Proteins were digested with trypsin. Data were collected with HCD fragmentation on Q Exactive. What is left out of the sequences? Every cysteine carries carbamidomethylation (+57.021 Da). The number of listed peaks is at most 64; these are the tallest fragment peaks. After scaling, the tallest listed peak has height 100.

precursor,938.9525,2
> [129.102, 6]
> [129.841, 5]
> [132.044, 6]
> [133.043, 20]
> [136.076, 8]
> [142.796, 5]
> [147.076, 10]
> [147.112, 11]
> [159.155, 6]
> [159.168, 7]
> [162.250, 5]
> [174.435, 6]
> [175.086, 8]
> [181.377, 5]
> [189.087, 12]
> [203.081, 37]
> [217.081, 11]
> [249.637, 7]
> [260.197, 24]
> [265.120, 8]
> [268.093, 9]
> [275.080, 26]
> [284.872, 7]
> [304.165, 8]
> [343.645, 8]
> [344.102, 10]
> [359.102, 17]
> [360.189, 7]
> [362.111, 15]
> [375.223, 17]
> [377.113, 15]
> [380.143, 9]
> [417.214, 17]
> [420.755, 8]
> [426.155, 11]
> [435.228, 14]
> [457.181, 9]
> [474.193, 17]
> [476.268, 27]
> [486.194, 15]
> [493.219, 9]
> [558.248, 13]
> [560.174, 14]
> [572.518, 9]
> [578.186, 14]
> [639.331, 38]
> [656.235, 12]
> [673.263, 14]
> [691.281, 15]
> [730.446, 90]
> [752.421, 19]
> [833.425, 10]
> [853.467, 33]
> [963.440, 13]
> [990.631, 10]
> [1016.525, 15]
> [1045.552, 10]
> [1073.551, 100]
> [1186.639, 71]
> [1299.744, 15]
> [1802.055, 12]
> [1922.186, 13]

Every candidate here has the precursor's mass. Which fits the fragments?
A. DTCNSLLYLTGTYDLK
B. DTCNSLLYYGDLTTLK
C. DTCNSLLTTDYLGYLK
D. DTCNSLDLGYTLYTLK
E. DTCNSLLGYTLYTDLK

E, that is, DTCNSLLGYTLYTDLK. Matched ions (b and y): 11 for A, 9 for B, 9 for C, 8 for D and 15 for E.

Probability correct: 99%
Peak annotations: y1-H2O (129.102), C(cam) immonium (133.043), Y immonium (136.076), y1 (147.112), a2 (189.087), b2 (217.081), y2 (260.197), int(YT) (265.120), int(CN) (275.080), int(CNS-H2O) (344.102), b3-H2O (359.102), int(CNS) (362.111), y3 (375.223), b3 (377.113), int(YTD) (380.143), y4 (476.268), b5-H2O (560.174), b5 (578.186), y5 (639.331), b6-H2O (673.263), b6 (691.281), y6 (752.421), y7 (853.467), y8 (1016.525), y9 (1073.551), y10 (1186.639), y11 (1299.744)